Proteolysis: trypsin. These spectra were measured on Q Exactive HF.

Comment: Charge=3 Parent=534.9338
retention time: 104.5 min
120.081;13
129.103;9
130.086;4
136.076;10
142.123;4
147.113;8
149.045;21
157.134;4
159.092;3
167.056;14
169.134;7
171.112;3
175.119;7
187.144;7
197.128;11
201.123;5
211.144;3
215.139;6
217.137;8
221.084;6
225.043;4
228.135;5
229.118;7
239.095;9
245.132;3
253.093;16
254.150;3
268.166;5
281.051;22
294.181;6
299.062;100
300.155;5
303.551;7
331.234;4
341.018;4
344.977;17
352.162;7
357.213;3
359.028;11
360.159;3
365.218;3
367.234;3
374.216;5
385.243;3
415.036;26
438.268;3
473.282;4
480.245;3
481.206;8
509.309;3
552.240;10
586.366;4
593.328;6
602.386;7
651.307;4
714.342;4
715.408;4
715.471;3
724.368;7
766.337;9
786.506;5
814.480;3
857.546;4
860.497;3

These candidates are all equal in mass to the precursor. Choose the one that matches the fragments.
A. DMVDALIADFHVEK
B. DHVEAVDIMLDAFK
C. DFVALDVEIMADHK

B - DHVEAVDIMLDAFK.

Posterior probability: 0.99
What each peak is:
* 147.113 = y1
* 294.181 = y2
* 365.218 = y3
* 480.245 = y4
* 593.328 = y5
* 724.368 = y6
* 253.093 = b2
* 352.162 = b3
* 481.206 = b4
* 552.240 = b5
* 651.307 = b6
* 766.337 = b7
* 129.103 = y1-H2O
* 130.086 = y1-NH3
* 120.081 = imm. F